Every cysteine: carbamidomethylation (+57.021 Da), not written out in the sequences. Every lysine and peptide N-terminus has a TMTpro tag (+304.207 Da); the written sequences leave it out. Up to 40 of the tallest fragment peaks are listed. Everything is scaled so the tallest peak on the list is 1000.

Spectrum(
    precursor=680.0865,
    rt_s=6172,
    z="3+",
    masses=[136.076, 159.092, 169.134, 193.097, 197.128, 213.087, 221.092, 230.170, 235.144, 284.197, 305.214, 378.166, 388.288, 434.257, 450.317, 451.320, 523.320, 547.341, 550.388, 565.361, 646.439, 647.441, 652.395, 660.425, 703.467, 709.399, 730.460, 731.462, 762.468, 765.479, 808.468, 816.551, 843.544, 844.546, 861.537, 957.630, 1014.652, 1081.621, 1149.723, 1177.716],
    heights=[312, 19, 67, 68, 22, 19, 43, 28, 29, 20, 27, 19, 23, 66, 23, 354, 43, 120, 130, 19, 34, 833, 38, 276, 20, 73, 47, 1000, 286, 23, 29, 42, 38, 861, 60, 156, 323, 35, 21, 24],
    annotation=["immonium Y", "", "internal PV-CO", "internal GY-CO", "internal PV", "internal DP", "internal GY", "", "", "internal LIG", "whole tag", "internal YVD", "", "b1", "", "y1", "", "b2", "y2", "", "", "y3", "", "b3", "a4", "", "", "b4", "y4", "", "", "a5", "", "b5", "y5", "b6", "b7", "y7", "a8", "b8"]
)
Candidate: EILALIGYVDPVK, very strong, 99%
Modifications: only the fixed ones
Theoretical neutral mass: 2037.2371 Da
Precursor error: +0.3 ppm
Cleavages seen: 12 of 12
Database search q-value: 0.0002
Source protein: Calcium-independent phospholipase A2-gamma (Pnpla8, D3ZRC4)
Residues: 420-432
Protein's organism: Rattus norvegicus
Observed mass: 2037.238 Da
Stretches of unproven order: none
Looks chimeric with: FAWVEADGVNCIMGVLSNK (4+, m/z 680.36): 523.320 [b2]; 565.361 [y2]; 652.395 [y3]; 709.399 [b3]; 765.479 [y4]; 808.468 [b4]

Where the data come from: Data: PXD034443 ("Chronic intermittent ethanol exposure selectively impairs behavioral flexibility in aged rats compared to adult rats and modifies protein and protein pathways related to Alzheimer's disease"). Material from Rattus norvegicus was analysed. Proteolysis was carried out with trypsin. Spectrometer: Q Exactive HF.